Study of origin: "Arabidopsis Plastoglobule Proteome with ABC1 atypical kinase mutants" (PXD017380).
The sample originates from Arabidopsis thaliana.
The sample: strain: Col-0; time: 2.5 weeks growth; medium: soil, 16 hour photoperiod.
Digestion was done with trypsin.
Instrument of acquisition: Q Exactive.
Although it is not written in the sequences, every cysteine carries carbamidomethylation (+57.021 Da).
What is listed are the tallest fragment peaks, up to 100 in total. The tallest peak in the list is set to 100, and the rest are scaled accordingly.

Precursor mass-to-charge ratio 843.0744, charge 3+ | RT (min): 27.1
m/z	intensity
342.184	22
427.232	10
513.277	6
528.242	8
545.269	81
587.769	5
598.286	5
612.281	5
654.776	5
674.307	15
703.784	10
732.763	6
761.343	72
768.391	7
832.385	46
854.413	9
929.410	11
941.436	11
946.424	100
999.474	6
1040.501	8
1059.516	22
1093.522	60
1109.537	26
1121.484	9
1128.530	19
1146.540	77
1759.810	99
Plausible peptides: {"NLNPNSKPAGSDSVSLNASEPGSER": "90%"}
Share of listed intensity explained: 82%; Bonds covered: 11 of 24; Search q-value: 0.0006; Stretches of unproven order: N1-N3, P4-K7, P8-D12, S13-V14, G22-R25
Annotation: int. PNSK at 427.232 | y5-NH3 at 528.242 | y5 at 545.269 | b12++ at 598.286 | y6 at 674.307 | y7 at 761.343 | y8 at 832.385 | y9 at 946.424 | b21++ at 1040.501 | y10 at 1059.516 | y22++ at 1093.522 | y11-H2O at 1128.530 | y11 at 1146.540 | y18 at 1759.810